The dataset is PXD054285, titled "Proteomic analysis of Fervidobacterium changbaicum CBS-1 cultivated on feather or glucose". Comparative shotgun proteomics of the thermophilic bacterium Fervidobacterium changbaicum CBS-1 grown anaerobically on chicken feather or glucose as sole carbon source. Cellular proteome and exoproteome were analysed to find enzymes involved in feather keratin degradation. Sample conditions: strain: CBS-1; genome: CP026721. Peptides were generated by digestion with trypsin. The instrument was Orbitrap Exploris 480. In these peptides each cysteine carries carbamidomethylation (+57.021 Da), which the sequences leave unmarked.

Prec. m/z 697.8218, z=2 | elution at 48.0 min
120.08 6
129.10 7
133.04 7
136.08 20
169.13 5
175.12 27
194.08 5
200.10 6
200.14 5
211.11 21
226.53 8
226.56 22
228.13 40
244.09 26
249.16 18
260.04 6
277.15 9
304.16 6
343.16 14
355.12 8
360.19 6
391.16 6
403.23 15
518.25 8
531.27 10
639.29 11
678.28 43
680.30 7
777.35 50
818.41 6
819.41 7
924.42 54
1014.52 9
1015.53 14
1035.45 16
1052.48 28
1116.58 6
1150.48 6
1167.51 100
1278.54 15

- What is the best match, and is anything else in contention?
  VQDQFVCDVER [99%]

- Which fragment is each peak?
  * 120.08 = Imm-F
* 133.04 = Imm-C(cam)
* 175.12 = y1
* 200.14 = a2
* 211.11 = b2-NH3
* 228.13 = b2
* 244.09 = int QD
* 304.16 = y2
* 343.16 = b3
* 391.16 = int DQF
* 403.23 = y3
* 518.25 = y4
* 639.29 = y10-H2O(2+)
* 678.28 = y5
* 777.35 = y6
* 924.42 = y7
* 1035.45 = y8-NH3
* 1052.48 = y8
* 1150.48 = y9-NH3
* 1167.51 = y9
* 1278.54 = y10-NH3

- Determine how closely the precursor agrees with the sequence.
  Calculated m/z 697.8221 implies an error of -0.4 ppm.

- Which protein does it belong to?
  Diguanylate cyclase (CBS1_02115, A0ABX5QQ98), residues 429 to 439.

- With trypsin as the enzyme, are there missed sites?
  Zero missed sites.

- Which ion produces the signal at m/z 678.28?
  The peak at m/z 678.28 is y5: the last 5 residues (CDVER), charge 1+.